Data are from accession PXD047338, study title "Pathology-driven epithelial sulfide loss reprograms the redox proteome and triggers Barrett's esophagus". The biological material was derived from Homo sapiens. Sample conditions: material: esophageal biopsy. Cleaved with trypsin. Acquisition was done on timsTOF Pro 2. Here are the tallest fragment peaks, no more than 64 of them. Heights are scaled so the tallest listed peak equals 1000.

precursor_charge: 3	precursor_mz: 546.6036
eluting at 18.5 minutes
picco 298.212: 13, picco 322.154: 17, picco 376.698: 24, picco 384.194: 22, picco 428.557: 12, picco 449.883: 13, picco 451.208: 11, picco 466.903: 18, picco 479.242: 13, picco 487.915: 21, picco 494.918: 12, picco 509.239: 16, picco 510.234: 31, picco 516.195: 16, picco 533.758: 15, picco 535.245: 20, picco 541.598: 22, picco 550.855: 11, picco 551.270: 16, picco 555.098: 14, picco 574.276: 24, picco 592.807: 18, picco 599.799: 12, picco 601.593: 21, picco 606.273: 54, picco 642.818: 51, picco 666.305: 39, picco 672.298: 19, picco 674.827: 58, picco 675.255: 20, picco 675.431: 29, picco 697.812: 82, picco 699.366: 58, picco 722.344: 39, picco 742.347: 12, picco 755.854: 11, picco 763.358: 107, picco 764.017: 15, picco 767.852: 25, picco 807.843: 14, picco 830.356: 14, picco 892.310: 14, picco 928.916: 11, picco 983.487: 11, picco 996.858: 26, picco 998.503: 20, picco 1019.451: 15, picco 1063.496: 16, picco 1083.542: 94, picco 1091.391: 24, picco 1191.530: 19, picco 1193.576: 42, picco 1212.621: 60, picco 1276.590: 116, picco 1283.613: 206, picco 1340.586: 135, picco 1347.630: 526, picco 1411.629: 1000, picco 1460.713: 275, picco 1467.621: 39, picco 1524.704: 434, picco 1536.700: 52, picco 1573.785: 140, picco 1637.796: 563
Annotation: {"322.154": "y2 +M(+15.99)R", "606.273": "y9++", "1340.586": "y10 +E", "1411.629": "y11 +A", "1524.704": "y12 +L", "298.212": "b3 +LLA", "1019.451": "y8-CH4SO", "574.276": "y9-CH4SO++", "1276.590": "y10-CH4SO", "1347.630": "y11-CH4SO", "697.812": "y11-NH3++", "1460.713": "y12-CH4SO", "1637.796": "parent"}
Assignment: LLAEKEREM(+15.99)AEM(+15.99)R, 0.90
Calculated monoisotopic mass: 1636.7913 Da | Source protein: Prelamin-A/C (LMNA, P02545) | Location: 337-349